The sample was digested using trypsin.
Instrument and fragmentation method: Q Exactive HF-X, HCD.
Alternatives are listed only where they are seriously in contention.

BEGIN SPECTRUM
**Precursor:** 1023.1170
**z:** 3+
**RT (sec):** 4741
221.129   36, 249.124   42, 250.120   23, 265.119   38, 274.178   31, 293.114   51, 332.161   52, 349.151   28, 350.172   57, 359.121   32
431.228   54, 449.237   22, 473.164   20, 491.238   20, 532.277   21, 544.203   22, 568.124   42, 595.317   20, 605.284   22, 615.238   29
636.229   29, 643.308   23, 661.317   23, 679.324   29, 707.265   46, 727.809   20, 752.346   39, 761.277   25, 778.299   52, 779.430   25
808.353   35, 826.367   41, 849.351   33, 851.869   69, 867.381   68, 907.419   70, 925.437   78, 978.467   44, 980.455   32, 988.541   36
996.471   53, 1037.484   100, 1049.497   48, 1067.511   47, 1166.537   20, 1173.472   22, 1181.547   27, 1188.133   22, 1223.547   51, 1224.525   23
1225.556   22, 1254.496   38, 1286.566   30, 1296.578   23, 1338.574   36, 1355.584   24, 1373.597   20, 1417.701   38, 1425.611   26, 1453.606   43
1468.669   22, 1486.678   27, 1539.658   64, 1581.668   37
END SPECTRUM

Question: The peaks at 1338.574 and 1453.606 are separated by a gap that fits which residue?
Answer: For a gap of 115.032, the match is aspartate (D), with residue mass 115.027.

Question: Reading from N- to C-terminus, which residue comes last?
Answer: Arginine, written R.

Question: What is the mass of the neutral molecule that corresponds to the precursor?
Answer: It is 3066.329 Da, since (m/z − 1.00728) × 3 gives that value.

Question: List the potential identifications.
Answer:
#1 YELTPEHDGMLSIQDDGEGLDFNAMNR (99%)

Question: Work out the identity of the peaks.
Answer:
| m/z | ion |
|---|---|
| 265.119 | a2 |
| 293.114 | b2 |
| 332.161 | int(MLS) |
| 359.121 | int(QDD) |
| 491.238 | y4 |
| 605.284 | y5 |
| 752.346 | y6 |
| 849.351 | y7-H2O |
| 867.381 | y7 |
| 980.455 | y8 |
| 1037.484 | y9 |
| 1166.537 | y10 |
| 1173.472 | b10 |
| 1223.547 | y11 |
| 1286.566 | b11 |
| 1338.574 | y12 |
| 1355.584 | b12-H2O |
| 1373.597 | b12 |
| 1453.606 | y13 |
| 1468.669 | b13-H2O |
| 1486.678 | b13 |
| 1581.668 | y14 |